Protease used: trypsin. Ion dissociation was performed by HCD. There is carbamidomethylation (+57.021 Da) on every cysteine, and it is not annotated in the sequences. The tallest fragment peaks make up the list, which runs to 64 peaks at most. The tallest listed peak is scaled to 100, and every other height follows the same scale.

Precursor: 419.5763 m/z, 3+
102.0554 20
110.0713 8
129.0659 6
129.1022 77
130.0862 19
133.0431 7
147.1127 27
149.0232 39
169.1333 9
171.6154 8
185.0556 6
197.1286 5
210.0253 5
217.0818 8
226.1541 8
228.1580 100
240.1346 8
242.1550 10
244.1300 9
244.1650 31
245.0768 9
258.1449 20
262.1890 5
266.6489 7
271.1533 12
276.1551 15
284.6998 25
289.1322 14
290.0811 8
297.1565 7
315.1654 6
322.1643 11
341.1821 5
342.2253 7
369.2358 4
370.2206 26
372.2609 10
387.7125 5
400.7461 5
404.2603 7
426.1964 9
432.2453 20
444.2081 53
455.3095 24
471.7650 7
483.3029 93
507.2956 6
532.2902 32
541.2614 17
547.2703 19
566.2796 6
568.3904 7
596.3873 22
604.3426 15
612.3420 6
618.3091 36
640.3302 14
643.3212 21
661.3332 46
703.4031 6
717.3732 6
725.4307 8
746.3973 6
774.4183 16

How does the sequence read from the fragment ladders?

The neutral mass of the precursor (m/z 419.5763, 3+) is 1255.707 Da.

y ions read from the C-terminal end; the starting point is water plus a proton (19.018):
y1 147.1127: +128.0949 = K
y2 244.1650: +97.0523 = P
y3 372.2609: +128.0959 = K
y4 532.2902: +160.0293 = C(+57.02)
y5 661.3332: +129.0430 = E
y6 774.4183: +113.0851 = L/I
Step from the final y ion to the whole peptide (MH+): 482.30 = an unread stretch

b series (read from the N-terminus; start 1.007, a proton):
b? 271.1533: +270.1460 = a gap consistent with N + R
b? 370.2206: +99.0673 = V
b? 483.3029: +113.0823 = L/I
b? 596.3873: +113.0844 = L/I
b? 725.4307: +129.0434 = E

Together the steps give <gap 270.1460>VLLECKPK, with each open stretch written as its mass. L stands for leucine or isoleucine, which have the same mass.

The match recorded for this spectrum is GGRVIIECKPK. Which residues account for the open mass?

GGR weighs 270.144, for the gap of 270.1460.
Calculated mass 1255.707 Da; observed 1255.707 Da.

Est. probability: 0.99
Ion assignments: immonium E 102.06 | y(1)-H2O 129.10 | y(1)-NH3 130.09 | immonium C(cam) 133.04 | y(1) 147.11 | y(2)-H2O 226.15 | b(5) 2+ 242.16 | y(2) 244.17 | y(4) 2+ 266.65 | b(3) 271.15 | y(5)-H2O 2+ 322.16 | a(4) 342.23 | b(4) 370.22 | y(3) 372.26 | y(6) 2+ 387.71 | a(5) 455.31 | b(5) 483.30 | y(4) 532.29 | a(6) 568.39 | b(6) 596.39 | y(5)-H2O 643.32 | y(5) 661.33 | b(7) 725.43 | y(6) 774.42
Probable co-eluting peptide: KDEAPVADGVEK, 3+, precursor 419.88. Ions: b(2) 244.13 | y(2) 276.16 | y(4) 432.25 | b(4) 444.21 | b(5) 541.26 | y(5) 547.27 | y(6) 618.31 | b(6) 640.33 | y(7) 717.37